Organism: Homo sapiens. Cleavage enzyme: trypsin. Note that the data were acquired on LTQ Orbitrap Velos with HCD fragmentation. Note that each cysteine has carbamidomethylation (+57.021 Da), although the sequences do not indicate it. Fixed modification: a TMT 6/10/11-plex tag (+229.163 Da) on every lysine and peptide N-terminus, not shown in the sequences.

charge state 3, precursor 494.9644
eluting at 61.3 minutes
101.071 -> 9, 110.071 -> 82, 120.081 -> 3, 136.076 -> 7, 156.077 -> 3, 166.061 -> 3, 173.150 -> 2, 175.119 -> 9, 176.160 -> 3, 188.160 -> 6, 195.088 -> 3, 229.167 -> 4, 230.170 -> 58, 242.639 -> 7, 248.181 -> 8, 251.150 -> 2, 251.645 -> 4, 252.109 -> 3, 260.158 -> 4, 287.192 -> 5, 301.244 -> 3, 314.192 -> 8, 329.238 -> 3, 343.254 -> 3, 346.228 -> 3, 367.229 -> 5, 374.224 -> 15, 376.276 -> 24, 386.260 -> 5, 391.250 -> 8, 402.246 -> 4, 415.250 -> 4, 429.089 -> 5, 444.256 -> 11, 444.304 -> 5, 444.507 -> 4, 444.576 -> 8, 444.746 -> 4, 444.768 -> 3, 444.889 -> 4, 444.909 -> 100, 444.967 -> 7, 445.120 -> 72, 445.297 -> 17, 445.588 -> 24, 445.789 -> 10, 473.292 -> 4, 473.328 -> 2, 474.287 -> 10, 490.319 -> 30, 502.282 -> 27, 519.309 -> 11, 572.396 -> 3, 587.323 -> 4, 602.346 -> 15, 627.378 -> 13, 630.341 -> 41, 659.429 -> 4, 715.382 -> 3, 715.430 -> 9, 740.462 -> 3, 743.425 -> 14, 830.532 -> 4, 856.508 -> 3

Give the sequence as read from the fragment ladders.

The 3+ precursor at m/z 494.9644 corresponds to a neutral mass of 1481.871 Da.

y ladder, read from the C-terminal end, beginning with water plus a proton (19.018):
y1 376.276: +357.258 = K(+229.16)
y2 490.319: +114.043 = N
y3 627.378: +137.059 = H
y4 740.462: +113.084 = L/I
From: last y ion; to: whole peptide (MH+); difference: 742.42 = a gap of unknown composition

b series (read from the N-terminus; start 1.007, a proton):
b1 287.192: +286.185 = G with the terminal +229.16
b2 374.224: +87.032 = S
b3 502.282: +128.058 = Q
b4 630.341: +128.059 = Q
b5 743.425: +113.084 = L/I
b6 856.508: +113.083 = L/I
End of the b ladder to MH+ - H2O: 608.36 = a gap of unknown composition

The assignment is GSQQLLHNK, and calculation gives its mass as 1481.872 Da. Telling L from I takes more than these masses.

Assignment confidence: secure, 99%
Annotated peaks: y1 = 376.276 | y2 = 490.319 | y3 = 627.378 | y3++ = 314.192 | y4 = 740.462 | b1 = 287.192 | b2 = 374.224 | b3 = 502.282 | b4 = 630.341 | b5 = 743.425 | b6 = 856.508 | y2-NH3 = 473.292 | a2 = 346.228 | a3 = 474.287 | a4 = 602.346 | a5 = 715.430 | imm. Q = 101.071 | imm. H = 110.071 | whole tag = 230.170